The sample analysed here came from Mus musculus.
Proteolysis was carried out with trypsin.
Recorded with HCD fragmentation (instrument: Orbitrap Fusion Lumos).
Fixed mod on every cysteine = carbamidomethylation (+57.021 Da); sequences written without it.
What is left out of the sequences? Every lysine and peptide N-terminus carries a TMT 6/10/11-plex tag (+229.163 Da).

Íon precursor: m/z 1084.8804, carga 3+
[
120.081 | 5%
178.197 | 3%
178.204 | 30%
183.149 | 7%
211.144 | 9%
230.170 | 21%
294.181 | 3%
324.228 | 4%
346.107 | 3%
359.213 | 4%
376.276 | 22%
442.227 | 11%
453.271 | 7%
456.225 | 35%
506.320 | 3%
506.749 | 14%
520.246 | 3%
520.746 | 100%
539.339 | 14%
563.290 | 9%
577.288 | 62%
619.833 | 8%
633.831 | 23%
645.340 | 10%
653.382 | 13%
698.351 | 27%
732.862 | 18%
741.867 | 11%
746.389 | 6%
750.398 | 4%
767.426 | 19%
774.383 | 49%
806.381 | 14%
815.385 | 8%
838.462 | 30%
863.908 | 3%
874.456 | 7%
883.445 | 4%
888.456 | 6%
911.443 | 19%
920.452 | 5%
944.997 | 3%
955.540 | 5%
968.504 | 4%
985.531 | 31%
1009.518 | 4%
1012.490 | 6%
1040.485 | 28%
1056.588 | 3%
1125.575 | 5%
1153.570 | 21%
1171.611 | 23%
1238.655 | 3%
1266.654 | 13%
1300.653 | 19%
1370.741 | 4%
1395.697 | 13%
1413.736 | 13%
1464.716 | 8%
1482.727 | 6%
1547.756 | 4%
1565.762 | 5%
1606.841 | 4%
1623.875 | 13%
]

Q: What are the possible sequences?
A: ETGQEHELIESM(+15.99)PLLEWFANNYK [very strong]

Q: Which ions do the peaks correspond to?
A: 520.746 -> b7²⁺ | 577.288 -> b8²⁺ | 774.383 -> b5 | 456.225 -> b6²⁺ | 985.531 -> y6 | 838.462 -> y5 | 1040.485 -> b7 | 698.351 -> b10²⁺ | 633.831 -> b9²⁺ | 1171.611 -> y7 | 376.276 -> y1 | 1153.570 -> b8 | 230.170 -> tag ion | 767.426 -> y4 | 911.443 -> b6 | 1300.653 -> y8 | 732.862 -> b11-H2O²⁺ | 806.381 -> b12-H2O²⁺ | 539.339 -> y2 | 1623.875 -> y11 | 1413.736 -> y9 | 1395.697 -> b10 | 1266.654 -> b9 | 653.382 -> y3 | 741.867 -> b11²⁺ | 645.340 -> b4 | 211.144 -> int. PL | 1464.716 -> b11-H2O | 815.385 -> b12²⁺ | 183.149 -> int. PL-CO | 453.271 -> int. PLLE | 1482.727 -> b11 | 1012.490 -> a7 | 746.389 -> a5 | 1565.762 -> b12-CH4SO | 120.081 -> F immonium | 920.452 -> b14²⁺ | 1125.575 -> a8 | 750.398 -> y4-NH3 | 968.504 -> y6-NH3 | 359.213 -> b1 | 324.228 -> int. PLL | 883.445 -> a6 | 1606.841 -> y11-NH3 | 1238.655 -> a9 | 863.908 -> b13²⁺

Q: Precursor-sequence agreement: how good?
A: Expected m/z 1084.8811; deviation -0.6 ppm.